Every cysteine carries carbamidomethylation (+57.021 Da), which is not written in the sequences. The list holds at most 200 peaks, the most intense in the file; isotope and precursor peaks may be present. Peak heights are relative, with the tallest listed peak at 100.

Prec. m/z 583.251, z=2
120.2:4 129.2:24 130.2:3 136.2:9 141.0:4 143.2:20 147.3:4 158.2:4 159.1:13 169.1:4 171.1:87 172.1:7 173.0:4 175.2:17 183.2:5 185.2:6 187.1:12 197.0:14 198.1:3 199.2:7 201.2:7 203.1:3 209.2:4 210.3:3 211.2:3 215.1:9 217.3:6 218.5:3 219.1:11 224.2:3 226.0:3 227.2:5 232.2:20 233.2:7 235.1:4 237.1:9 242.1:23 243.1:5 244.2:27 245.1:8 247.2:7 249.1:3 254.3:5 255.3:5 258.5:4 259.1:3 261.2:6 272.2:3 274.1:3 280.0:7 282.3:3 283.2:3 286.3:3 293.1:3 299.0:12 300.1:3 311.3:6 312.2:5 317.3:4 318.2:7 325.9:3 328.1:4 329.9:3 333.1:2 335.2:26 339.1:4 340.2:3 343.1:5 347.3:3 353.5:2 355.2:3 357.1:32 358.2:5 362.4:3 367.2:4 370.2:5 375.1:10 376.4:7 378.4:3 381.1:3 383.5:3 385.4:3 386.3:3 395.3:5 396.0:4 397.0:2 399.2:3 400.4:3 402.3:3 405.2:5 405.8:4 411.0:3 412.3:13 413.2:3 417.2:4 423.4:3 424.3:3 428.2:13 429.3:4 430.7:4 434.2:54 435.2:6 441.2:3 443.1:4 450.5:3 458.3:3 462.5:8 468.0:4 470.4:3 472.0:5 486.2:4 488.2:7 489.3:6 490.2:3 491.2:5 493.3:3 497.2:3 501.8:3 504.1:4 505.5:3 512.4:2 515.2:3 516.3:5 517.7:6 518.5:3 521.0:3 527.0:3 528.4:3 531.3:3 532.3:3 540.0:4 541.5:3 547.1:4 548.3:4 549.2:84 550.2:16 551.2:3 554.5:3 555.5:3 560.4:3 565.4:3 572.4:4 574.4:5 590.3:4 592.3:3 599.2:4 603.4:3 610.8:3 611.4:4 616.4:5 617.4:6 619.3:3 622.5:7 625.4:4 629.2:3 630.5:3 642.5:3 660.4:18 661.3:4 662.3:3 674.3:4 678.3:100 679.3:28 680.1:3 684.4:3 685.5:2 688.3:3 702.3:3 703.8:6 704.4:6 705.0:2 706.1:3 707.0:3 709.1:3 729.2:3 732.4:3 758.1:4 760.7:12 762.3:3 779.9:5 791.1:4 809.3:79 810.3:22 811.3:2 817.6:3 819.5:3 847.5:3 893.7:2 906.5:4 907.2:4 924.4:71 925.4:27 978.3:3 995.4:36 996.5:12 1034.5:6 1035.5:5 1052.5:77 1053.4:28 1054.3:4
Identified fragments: 809.3 -> y7, 924.4 -> y8 +D, 995.4 -> y9 +A, 171.1 -> b2 +GL, 242.1 -> b3 +A, 357.1 -> b4 +D, 244.2 -> y2-18, 143.2 -> a2, 159.1 -> W immonium, 358.2 -> b4 M+1, 810.3 -> y7 M+1, 925.4 -> y8 M+1, 996.5 -> y9 M+1
ID: GLADSGCWGDK
Estimated confidence: fairly high, 90%
Monoisotopic mass: 1164.4870 Da
Explained intensity: 27%
Bond coverage: 3 of 10
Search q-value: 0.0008
Source protein: Alpha-protein kinase 3 (ALPK3, Q96L96)
Protein positions: 1391-1401
Neutral mass: 1164.487 Da

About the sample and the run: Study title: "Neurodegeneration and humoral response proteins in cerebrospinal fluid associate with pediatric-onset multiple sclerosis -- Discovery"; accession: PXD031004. The sample derives from Homo sapiens. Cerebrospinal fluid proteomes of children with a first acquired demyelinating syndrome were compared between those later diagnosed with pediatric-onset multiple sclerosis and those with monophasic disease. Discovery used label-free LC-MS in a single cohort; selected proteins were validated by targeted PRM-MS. Experimental condition: material: cerebrospinal fluid; time: first demyelinating attack. Digestion was done with trypsin. Recorded on Orbitrap Fusion. Fragment tolerance: 0.5 m/z.